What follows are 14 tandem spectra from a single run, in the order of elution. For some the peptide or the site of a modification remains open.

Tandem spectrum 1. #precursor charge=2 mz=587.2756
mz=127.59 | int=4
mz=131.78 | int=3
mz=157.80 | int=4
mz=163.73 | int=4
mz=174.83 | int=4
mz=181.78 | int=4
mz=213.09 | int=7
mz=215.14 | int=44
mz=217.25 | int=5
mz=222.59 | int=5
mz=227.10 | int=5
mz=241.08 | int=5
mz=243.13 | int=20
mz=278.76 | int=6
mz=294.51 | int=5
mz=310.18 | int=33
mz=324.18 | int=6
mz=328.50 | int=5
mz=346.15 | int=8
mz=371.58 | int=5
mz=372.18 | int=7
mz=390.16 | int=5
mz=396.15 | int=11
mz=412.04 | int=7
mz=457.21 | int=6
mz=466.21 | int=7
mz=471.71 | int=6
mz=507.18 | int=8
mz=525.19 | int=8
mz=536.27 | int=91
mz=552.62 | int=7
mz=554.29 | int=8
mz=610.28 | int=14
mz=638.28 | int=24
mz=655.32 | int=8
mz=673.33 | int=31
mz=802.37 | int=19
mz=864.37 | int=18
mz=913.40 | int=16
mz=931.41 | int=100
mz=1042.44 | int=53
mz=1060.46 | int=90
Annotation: a2 215.14, int PE 227.10, b2 243.13, y2 310.18, b3 372.18, int PEY 390.16, int EEH 396.15, y7-H2O^2 457.21, y7^2 466.21, int EEEH 525.19, y4 536.27, a5 610.28, b5 638.28, y5-H2O 655.32, y5 673.33, y6 802.37, b7 864.37, y7-H2O 913.40, y7 931.41, y8-H2O 1042.44, y8 1060.46
Proposed peptides:
- IEEEHPEYK	high, 99%
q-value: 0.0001

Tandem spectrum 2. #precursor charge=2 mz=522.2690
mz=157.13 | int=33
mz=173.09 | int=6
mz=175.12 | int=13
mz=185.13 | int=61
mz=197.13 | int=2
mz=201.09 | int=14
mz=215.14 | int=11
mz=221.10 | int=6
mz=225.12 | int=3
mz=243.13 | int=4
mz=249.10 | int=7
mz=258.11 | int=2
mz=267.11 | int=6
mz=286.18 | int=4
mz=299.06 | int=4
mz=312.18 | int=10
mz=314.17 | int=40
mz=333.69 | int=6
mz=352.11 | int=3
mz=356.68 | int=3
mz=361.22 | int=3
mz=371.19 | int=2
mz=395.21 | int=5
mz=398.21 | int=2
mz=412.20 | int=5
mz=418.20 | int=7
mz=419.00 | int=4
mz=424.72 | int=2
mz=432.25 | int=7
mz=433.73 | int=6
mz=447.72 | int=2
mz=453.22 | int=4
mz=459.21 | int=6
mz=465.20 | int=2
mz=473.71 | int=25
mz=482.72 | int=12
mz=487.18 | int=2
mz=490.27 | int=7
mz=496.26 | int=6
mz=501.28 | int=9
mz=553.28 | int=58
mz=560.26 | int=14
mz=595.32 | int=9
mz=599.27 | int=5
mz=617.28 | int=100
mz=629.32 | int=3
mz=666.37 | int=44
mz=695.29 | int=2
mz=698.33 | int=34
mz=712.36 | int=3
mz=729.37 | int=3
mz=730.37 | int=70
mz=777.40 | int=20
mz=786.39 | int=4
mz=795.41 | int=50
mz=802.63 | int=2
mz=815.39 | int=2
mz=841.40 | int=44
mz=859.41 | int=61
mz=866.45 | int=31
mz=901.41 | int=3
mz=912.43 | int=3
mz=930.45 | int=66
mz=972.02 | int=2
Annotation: a2 157.13, int AE-CO 173.09, y1 175.12, b2 185.13, int AE 201.09, int EL-CO 215.14, int EL-H2O 225.12, int EL 243.13, a3 286.18, y2 312.18, b3 314.17, y6-H2O^2 356.68, int AELG 371.19, y3-CH4SO 395.21, y3 459.21, parent-CH4SO^2 490.27, y4-CH4SO 496.26, y5-CH4SO 553.28, y4 560.26, y5-H2O 599.27, y5 617.28, y6-CH4SO 666.37, y6-H2O 712.36, y6 730.37, y7-CH4SO 795.41, y7-H2O 841.40, y7 859.41, y8-CH4SO 866.45, y8-H2O 912.43, y8 930.45
Proposed peptides:
- IAELGTM[Oxidation]HR	high, 99%
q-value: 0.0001 | Source protein: Threonine--tRNA ligase (thrS, P67584)

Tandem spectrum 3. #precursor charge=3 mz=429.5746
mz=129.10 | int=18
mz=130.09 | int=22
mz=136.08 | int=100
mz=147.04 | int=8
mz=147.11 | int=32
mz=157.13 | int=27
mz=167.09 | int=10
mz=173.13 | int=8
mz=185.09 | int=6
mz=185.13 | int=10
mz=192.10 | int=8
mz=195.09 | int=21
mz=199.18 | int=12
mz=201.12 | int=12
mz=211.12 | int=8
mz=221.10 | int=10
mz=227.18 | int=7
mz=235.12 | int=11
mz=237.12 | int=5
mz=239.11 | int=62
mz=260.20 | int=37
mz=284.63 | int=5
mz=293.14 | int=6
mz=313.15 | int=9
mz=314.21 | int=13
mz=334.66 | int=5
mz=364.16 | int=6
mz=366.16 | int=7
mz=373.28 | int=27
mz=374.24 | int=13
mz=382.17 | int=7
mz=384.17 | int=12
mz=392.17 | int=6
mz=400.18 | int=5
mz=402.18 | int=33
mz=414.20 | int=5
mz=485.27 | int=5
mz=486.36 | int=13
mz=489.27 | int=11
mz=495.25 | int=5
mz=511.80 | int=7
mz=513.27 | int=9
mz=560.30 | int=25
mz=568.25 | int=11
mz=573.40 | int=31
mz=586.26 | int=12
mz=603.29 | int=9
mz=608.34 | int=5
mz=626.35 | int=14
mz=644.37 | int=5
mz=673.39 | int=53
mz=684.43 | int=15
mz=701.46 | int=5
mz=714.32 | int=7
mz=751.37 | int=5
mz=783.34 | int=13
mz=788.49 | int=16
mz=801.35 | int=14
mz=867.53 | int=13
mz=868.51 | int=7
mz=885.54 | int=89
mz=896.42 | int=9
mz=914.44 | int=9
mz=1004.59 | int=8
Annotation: y1-H2O 129.10, y1-NH3 130.09, immonium Y 136.08, y1 147.11, int SL-CO 173.13, int PS 185.09, int LI-CO 199.18, int SL 201.12, int TH-CO 211.12, int TH-H2O 221.10, int LI 227.18, int HP 235.12, a2 237.12, int TH 239.11, y2 260.20, b5-H2O^2 284.63, int PSQ 313.15, int SLI 314.21, y3 373.28, b3-H2O 384.17, b7-H2O^2 392.17, int PSQS 400.18, b3 402.18, y4 486.36, y9^2 511.80, int PSQSL 513.27, b5-H2O 568.25, y5 573.40, b5 586.26, int PSQSLI 626.35, y6-NH3 684.43, y6 701.46, b6 714.32, b7-H2O 783.34, y7 788.49, b7 801.35, y8-H2O 867.53, y8-NH3 868.51, y8 885.54, b8-H2O 896.42, b8 914.44, y9-H2O 1004.59
Proposed peptides:
- YTHPSQSLIIK	high, 99%
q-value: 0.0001 | Source protein: Extracellular matrix protein-binding protein emp (emp, Q99VJ2)
Likely interfering peptide: AIIADGGIK, charge 2, m/z 429.26; its peaks: b2 185.13, y4 374.24, y5 489.27, y6 560.30, y7 673.39

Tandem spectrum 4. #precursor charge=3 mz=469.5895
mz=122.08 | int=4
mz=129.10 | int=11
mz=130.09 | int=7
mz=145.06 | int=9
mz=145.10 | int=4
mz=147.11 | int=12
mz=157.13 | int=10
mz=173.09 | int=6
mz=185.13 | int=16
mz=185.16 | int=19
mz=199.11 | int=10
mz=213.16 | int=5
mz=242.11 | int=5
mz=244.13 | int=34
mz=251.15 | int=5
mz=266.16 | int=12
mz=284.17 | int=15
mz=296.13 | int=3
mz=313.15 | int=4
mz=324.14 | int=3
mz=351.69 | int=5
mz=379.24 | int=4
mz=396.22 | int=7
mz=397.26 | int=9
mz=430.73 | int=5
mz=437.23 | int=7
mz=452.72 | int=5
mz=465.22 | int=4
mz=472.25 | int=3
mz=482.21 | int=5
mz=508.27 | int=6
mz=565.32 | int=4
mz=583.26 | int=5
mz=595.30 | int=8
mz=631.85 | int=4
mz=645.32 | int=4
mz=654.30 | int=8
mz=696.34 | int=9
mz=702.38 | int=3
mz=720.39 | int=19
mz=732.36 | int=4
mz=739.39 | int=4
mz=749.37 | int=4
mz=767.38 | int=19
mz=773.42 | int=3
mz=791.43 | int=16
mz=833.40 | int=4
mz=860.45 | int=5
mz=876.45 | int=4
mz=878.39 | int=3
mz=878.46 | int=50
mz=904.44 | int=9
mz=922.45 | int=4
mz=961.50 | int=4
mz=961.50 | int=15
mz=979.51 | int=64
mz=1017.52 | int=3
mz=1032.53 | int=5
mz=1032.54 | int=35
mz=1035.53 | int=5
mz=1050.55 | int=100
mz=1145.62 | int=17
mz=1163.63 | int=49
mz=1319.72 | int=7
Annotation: y1-H2O 129.10, y1-NH3 130.09, b2 145.06, int AT-CO 145.10, y1 147.11, int IA-CO 157.13, int AT 173.09, int IA 185.13, int VI-CO 185.16, int VI 213.16, b3 244.13, int LH 251.15, y2-H2O 266.16, y2 284.17, int SAH 296.13, int HW 324.14, y3-H2O 379.24, y6^2 396.22, y3 397.26, y7-H2O^2 430.73, int HWL 437.23, int SAHW 482.21, int AHWL 508.27, y4-H2O 565.32, y11^2 631.85, y5 720.39, y6 791.43, y7-H2O 860.45, y7 878.46, y8-H2O 961.50, y8 979.51, y9-H2O 1032.54, y9 1050.55, y10-H2O 1145.62, y10 1163.63, y12 1319.72
Proposed peptides:
- SGVIATSAHWLHK	low, 50%
- SGVIATSAHWIHK	low, 50%
The sequence fits with Ile and with Leu.

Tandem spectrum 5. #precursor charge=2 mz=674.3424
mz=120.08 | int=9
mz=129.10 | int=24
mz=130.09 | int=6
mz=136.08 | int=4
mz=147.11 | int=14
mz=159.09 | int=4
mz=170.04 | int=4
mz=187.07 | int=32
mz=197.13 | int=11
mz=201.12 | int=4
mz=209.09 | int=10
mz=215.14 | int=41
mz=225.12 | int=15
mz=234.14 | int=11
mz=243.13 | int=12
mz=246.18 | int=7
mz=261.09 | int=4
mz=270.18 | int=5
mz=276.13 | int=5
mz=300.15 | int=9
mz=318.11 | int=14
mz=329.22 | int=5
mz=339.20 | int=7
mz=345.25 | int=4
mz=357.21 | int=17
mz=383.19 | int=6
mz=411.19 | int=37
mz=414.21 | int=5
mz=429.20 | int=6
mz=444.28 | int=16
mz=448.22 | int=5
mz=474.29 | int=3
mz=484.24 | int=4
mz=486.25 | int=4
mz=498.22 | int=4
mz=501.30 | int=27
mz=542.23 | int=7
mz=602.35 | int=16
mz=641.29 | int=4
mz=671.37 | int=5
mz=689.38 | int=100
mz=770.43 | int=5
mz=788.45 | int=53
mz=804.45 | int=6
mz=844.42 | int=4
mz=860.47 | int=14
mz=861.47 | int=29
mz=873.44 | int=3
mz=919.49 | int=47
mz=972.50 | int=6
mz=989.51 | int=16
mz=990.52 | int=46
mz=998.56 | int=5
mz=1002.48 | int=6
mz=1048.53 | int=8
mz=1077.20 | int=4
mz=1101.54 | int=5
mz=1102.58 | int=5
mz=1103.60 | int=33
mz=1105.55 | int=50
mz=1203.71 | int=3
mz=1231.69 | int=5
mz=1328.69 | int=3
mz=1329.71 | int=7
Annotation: y1-H2O 129.10, y1-NH3 130.09, y1 147.11, int GE 187.07, int IS 201.12, a2 215.14, b2-H2O 225.12, y2 234.14, b2 243.13, int EM 261.09, b3 300.15, int GEM 318.11, y3-H2O 329.22, b4-H2O 411.19, b4 429.20, y4 444.28, y5 501.30, b5-H2O 542.23, y6 602.35, b6-H2O 641.29, y7-H2O 671.37, y7 689.38, y8-H2O 770.43, y8 788.45, y9 919.49, y10 1048.53, y11 1105.55
Proposed peptides:
- ELGEMVSTGPISK	high, 99%
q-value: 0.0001 | Source protein: Probable cell division protein WhiA (whiA, Q7A2U9)
Likely interfering peptide: DKIEGSLEEVVK, charge 2, m/z 673.36; its peaks: y2 246.18, y3 345.25, b3 357.21, y4 474.29, b4 486.25, y8 860.47, y9 989.51

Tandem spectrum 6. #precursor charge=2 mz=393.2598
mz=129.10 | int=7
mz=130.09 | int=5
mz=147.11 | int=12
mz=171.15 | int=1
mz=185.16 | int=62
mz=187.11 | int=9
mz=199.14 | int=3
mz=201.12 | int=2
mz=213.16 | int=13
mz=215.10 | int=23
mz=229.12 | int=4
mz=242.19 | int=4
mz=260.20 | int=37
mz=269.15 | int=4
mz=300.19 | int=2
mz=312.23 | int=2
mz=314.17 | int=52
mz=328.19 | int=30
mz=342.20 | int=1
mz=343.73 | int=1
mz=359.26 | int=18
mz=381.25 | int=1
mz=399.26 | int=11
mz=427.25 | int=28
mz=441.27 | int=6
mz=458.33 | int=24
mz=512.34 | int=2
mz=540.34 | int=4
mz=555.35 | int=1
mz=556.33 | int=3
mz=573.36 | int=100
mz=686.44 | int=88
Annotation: y1-H2O 129.10, y1-NH3 130.09, y1 147.11, int VV-CO 171.15, a2 185.16, int DV-CO 187.11, int VV 199.14, int LD-CO 201.12, b2 213.16, int DV 215.10, int LD 229.12, y2-H2O 242.19, y2 260.20, a3 300.19, int VVI 312.23, int DVV 314.17, b3 328.19, y6^2 343.73, y3 359.26, a4 399.26, b4 427.25, y4 458.33, y5-H2O 555.35, y5-NH3 556.33, y5 573.36, y6 686.44
Proposed peptides:
- VLDVVIK	high, 99%
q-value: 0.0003

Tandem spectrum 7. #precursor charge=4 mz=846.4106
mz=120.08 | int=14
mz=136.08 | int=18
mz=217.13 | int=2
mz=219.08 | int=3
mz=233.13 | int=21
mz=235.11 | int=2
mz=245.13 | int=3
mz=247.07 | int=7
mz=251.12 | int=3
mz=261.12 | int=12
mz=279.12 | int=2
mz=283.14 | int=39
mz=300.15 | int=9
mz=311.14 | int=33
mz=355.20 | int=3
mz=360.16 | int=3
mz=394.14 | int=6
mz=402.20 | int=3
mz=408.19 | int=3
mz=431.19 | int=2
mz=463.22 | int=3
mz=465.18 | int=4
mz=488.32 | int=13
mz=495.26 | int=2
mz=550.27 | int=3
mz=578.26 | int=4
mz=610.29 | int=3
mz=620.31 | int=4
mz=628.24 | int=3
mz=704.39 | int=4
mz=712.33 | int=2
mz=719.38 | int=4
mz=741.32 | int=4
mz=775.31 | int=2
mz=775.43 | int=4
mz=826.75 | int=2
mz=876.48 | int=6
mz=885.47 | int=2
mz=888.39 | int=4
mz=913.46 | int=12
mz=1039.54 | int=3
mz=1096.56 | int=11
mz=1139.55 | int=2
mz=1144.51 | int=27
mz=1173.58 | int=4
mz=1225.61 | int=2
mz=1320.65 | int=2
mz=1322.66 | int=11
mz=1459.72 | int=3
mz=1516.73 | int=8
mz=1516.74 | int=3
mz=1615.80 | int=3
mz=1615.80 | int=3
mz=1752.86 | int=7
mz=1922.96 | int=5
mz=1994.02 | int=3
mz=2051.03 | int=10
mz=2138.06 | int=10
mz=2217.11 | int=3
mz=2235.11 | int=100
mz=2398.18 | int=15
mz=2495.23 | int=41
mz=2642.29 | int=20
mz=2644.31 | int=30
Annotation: immonium F 120.08, immonium Y 136.08, int FP-CO 217.13, int DM-CO 219.08, int PY-CO 233.13, int YA 235.11, int FP 245.13, int DM 247.07, int MF-CO 251.12, int PY 261.12, int MF 279.12, a2 283.14, int ALD 300.15, b2 311.14, int LDM 360.16, int DMF 394.14, int FPY 408.19, int ALDM 431.19, int YALD 463.22, y4 488.32, b4 495.26, b5 610.29, y6 704.39, b6 741.32, y7 775.43, y8 876.48, b7 888.39, y9 1039.54, y10 1096.56, y11 1225.61, y12 1322.66, y13 1459.72, y14 1516.74, y15 1615.80, y16 1752.86, y18 1922.96, y19 1994.02, y20 2051.03, y21 2138.06, y22-H2O 2217.11, y22 2235.11, y23 2398.18, y24 2495.23, y25 2642.29
Proposed peptides:
- FYALDMFPYPSGAGLHVGHPEGYTATDIISR	high, 99%
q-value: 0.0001 | Source protein: Leucine--tRNA ligase (leuS, P67512)

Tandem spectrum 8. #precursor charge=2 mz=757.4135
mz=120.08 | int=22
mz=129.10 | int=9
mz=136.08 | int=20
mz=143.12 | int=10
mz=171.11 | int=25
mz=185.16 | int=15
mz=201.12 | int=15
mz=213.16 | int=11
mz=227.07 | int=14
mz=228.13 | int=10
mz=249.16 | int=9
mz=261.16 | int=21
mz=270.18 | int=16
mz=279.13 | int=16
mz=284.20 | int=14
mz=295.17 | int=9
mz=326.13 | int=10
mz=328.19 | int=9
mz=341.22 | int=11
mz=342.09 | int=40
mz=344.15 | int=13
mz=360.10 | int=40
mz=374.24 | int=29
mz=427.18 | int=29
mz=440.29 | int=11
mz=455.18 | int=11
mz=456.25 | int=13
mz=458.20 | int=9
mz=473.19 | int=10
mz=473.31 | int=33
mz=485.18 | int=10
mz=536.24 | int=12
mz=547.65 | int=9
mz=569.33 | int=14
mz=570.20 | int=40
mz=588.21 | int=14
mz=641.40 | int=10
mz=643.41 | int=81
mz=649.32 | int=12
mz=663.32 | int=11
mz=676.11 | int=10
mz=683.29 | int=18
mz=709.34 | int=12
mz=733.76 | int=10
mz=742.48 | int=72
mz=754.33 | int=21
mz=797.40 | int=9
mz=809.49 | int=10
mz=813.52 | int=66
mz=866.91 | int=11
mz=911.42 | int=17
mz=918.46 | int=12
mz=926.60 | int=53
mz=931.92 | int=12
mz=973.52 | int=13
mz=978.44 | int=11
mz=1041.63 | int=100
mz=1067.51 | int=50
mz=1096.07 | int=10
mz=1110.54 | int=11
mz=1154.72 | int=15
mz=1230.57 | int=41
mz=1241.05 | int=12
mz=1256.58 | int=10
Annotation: y1-H2O 129.10, int AV-CO 143.12, int AV 171.11, int IV-CO 185.16, int IV 213.16, b2-H2O 227.07, int LN 228.13, y2 261.16, int VGI 270.18, int LAV 284.20, int LAVG 341.22, b3-H2O 342.09, int DDI 344.15, b3 360.10, y3 374.24, int IVLN 440.29, b4-H2O 455.18, b4 473.19, y4 473.31, b5-H2O 570.20, b5 588.21, y6 643.41, b6-H2O 683.29, y7 742.48, b7-H2O 754.33, y8 813.52, y9 926.60, y10 1041.63, y11 1154.72
Proposed peptides:
- EDDIDLAVGIVLNK	fairly high, 90%
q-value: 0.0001 | Source protein: Pyrimidine-nucleoside phosphorylase (pdp, Q99SC3)

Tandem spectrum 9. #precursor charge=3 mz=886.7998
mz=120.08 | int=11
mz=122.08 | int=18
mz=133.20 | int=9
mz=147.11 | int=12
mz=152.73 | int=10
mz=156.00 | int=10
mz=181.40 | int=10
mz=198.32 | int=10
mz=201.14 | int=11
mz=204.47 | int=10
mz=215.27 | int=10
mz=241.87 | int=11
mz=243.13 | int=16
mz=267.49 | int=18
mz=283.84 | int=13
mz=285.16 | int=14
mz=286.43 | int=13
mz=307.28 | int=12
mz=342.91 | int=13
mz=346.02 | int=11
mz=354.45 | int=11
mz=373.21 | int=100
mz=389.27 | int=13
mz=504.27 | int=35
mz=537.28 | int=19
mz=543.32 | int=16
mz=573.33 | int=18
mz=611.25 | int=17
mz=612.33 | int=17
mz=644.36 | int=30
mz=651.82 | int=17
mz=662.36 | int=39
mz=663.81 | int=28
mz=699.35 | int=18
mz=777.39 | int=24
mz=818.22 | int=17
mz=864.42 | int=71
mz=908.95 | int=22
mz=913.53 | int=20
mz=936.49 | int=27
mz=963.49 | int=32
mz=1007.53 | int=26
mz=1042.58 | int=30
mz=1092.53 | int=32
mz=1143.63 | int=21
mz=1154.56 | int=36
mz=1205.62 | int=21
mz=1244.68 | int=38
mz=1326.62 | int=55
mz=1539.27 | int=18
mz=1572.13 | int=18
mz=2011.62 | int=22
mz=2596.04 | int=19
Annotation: immonium F 120.08, y1 147.11, y3 373.21, b11^2 504.27, b5 537.28, y5 573.33, y6 644.36, b14-NH3^2 699.35, b17-H2O^2 864.42, b18^2 908.95, y9 913.53, b10 936.49, b11 1007.53, y10 1042.58, y11 1143.63, b12 1154.56, y12 1244.68
Proposed peptides:
- SALQHAASVAAM[Oxidation]FLTTEAVVASIPEK	high, 99%
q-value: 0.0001

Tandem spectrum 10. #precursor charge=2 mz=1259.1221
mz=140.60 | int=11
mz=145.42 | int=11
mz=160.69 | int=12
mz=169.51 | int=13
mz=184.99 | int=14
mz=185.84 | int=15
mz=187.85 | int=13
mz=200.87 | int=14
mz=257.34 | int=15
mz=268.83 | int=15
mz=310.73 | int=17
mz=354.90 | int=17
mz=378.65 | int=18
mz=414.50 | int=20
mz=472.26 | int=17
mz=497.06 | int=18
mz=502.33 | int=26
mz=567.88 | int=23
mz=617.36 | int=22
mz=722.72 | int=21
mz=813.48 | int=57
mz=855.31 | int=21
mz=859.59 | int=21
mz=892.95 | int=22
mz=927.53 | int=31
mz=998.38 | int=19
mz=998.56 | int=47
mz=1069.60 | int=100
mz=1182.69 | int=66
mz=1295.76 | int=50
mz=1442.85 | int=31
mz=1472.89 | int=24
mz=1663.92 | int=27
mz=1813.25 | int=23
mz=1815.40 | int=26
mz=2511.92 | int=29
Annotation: y4 502.33, y5 617.36, y7 813.48, b8 855.31, y8 927.53, y9 998.56, y10 1069.60, y11 1182.69, y12 1295.76, y13 1442.85
Proposed peptides:
- SVM[Oxidation]DSGFDGYFLIAANPVDILTR	fairly high, 90%
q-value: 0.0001 | Source protein: L-lactate dehydrogenase 2 (ldh2, P65258)

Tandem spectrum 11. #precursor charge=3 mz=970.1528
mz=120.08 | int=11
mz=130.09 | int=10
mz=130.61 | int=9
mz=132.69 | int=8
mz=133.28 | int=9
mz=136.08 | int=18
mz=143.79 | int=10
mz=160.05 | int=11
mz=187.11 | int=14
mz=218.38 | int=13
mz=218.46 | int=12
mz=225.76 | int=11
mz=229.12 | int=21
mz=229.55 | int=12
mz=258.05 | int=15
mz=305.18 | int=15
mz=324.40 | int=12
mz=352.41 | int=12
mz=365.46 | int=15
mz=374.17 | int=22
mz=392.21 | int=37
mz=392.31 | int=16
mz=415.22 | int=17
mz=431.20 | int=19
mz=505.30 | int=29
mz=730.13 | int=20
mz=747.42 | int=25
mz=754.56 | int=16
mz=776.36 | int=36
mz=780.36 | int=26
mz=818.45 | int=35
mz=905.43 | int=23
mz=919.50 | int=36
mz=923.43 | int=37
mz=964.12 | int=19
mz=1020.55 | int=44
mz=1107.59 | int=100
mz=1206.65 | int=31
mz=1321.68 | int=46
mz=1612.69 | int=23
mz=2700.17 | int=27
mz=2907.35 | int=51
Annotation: immonium F 120.08, y1-NH3 130.09, immonium Y 136.08, int VS 187.11, int ID 229.12, y3 305.18, int PEF 374.17, y4 392.21, int IDVS 415.22, y5 505.30, y7 747.42, b7 776.36, y8 818.45, y9 919.50, b8 923.43, y10 1020.55, y11 1107.59, y12 1206.65, y13 1321.68
Proposed peptides:
- IASPEFMFPSFYGIDVSTTAELISASK	fairly high, 90%
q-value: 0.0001 | Source protein: Amidophosphoribosyltransferase (purF, P65831)

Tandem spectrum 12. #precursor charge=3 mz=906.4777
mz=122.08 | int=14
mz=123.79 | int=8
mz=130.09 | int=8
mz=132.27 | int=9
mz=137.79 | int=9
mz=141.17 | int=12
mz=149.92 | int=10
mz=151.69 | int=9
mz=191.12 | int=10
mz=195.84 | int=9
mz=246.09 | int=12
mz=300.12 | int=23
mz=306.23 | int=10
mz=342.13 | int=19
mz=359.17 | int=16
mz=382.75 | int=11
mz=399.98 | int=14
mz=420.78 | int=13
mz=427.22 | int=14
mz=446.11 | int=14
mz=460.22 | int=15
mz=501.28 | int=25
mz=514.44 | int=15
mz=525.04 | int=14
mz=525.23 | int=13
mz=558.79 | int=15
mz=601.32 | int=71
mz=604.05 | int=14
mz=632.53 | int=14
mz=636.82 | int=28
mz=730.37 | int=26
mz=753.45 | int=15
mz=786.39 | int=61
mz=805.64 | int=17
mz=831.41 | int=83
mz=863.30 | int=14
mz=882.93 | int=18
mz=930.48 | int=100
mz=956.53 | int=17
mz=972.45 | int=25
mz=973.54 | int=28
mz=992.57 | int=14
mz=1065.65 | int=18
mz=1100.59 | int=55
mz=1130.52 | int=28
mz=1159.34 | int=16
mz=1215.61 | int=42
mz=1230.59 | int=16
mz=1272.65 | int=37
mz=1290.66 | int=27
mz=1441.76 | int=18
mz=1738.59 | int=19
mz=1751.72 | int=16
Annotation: y1-NH3 130.09, int EPD 342.13, int VTEP 427.22, y5 601.32, y6 730.37, b7 753.45, y7 831.41, y8 930.48, b9-NH3 956.53, b9 973.54, y10 1100.59, y11 1215.61, b12-H2O 1272.65, b12 1290.66
Proposed peptides:
- TPISLLQGYTESIVDGIVTEPDEIK	fairly high, 90%
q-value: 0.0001

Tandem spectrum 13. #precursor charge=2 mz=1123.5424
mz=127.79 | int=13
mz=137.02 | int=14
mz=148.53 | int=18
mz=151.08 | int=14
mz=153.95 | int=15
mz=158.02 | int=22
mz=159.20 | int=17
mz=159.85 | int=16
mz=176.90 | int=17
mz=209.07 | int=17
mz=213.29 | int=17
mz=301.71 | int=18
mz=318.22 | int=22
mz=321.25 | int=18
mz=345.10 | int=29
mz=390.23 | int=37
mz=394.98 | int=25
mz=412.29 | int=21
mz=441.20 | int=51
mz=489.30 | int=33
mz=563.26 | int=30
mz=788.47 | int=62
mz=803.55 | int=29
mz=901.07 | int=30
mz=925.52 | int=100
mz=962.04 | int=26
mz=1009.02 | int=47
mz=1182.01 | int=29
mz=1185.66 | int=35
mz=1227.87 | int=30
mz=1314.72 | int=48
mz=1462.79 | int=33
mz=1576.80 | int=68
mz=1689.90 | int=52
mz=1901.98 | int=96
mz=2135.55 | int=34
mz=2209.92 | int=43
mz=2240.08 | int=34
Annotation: b3 345.10, y4 390.23, int PDLD 441.20, y5 489.30, y7 788.47, y8 925.52, y10 1185.66, y11 1314.72, y13 1576.80, y14 1689.90, y16 1901.98
Proposed peptides:
- DDNPDLDFEFIHWLVSGVK	high, 99%
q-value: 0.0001 | Source protein: Transcription antitermination protein NusB (nusB, P65577)

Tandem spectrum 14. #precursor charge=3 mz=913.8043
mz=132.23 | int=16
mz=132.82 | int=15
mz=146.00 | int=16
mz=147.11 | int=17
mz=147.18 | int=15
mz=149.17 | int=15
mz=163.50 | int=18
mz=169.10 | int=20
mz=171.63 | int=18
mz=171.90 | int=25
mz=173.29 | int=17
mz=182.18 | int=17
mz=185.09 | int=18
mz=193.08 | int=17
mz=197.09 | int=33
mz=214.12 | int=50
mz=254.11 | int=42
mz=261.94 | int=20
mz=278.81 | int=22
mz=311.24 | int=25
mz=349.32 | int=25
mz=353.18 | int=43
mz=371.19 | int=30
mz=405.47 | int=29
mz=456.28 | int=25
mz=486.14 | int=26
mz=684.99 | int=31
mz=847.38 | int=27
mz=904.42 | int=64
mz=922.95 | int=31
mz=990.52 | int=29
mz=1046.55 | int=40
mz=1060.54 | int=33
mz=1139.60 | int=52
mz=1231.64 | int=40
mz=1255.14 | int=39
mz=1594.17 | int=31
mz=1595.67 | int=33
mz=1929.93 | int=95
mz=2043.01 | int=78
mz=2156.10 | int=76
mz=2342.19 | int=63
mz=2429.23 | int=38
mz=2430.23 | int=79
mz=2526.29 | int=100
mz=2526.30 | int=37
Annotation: y1 147.11, int PS 185.09, b2-NH3 197.09, b2 214.12, int PSSV 371.19, y8 904.42, y23-NH3^2 1255.14, y17 1929.93, y18 2043.01, y19 2156.10, y21 2342.19, y22 2429.23, y22 13C 2430.23, y23 2526.29
Proposed peptides:
- VNPSSVILSSVLM[Oxidation]LEHLGWQEAADK	fairly high, 90%
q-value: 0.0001 | Source protein: Isocitrate dehydrogenase [NADP] (icd, P65099)

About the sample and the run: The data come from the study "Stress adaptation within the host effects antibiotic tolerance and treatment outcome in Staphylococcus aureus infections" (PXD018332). The biological material was derived from Staphylococcus aureus. Sample conditions: extract: insoluble protein fraction, trypsin digest. Protease for the digest: trypsin. The spectra were recorded on Q Exactive.